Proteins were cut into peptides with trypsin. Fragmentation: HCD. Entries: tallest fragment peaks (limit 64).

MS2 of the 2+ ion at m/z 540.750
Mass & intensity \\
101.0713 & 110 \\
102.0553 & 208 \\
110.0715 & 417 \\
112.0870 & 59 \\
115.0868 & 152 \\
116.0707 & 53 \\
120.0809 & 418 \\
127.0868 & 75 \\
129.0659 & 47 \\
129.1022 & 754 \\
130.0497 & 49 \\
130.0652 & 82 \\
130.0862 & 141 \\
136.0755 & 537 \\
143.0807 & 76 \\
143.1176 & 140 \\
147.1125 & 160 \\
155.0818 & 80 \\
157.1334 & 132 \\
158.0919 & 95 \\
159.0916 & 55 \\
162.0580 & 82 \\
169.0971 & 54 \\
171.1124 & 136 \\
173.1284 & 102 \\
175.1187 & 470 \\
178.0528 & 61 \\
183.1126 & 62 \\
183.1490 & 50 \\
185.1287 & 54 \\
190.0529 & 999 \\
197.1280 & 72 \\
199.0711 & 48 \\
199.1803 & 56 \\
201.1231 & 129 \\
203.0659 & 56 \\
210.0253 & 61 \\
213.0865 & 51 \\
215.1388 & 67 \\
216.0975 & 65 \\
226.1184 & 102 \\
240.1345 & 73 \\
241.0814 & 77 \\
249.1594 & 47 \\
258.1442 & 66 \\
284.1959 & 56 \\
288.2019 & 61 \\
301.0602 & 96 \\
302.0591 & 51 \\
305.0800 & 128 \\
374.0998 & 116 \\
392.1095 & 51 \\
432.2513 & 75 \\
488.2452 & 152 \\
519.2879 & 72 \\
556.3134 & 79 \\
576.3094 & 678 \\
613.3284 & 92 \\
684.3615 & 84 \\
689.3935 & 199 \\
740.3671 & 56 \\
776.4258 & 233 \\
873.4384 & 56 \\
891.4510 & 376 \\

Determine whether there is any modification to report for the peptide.
Yep: acetylation on the N-terminus and oxidation on M1.

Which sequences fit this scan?
[Acetyl]-M[Oxidation]DSIGSSGLR - probable

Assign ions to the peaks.
190.0529 (b1) | 576.3094 (y6) | 175.1187 (y1) | 891.4510 (y9) | 776.4258 (y8) | 689.3935 (y7) | 305.0800 (b2) | 374.0998 (b3-H2O) | 158.0919 (y1-NH3) | 162.0580 (a1) | 241.0814 (b2-CH4SO) | 432.2513 (y4) | 240.1345 (internal SIG-H2O) | 519.2879 (y5) | 258.1442 (internal SIG) | 288.2019 (y2) | 112.0870 (imm(R-NH3)) | 873.4384 (y9-H2O) | 392.1095 (b3)

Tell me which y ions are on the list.
y1, y2, y4, y5, y6, y7, y8 and y9.

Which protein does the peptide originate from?
Hexokinase-3 (HK3, P52790), residues 1 to 10.